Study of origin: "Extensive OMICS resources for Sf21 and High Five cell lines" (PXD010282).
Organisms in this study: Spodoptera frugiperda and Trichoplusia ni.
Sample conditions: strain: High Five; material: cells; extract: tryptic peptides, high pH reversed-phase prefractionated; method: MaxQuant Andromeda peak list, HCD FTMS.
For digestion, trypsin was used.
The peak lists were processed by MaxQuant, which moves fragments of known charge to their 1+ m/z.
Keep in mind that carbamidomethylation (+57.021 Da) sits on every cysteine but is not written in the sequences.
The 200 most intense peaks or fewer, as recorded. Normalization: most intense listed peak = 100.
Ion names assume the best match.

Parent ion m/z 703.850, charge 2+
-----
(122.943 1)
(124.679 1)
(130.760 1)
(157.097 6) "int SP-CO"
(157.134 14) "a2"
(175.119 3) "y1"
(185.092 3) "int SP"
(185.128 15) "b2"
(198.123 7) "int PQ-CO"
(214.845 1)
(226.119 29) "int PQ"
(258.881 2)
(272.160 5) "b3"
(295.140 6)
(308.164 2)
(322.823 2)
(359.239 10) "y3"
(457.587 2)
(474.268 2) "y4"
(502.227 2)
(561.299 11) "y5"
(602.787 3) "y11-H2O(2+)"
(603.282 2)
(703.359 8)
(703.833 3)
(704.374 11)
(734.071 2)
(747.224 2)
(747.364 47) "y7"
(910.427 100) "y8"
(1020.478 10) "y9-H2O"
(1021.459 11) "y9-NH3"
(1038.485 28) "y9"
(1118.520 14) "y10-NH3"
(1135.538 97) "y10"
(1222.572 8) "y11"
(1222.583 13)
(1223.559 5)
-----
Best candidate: ALSPQYGESDAIR, very strong
Calculated mass: 1405.6838 Da; Matched intensity: 87%; Cleavages seen: 9 of 12; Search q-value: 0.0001; Precursor neutral mass: 1405.685 Da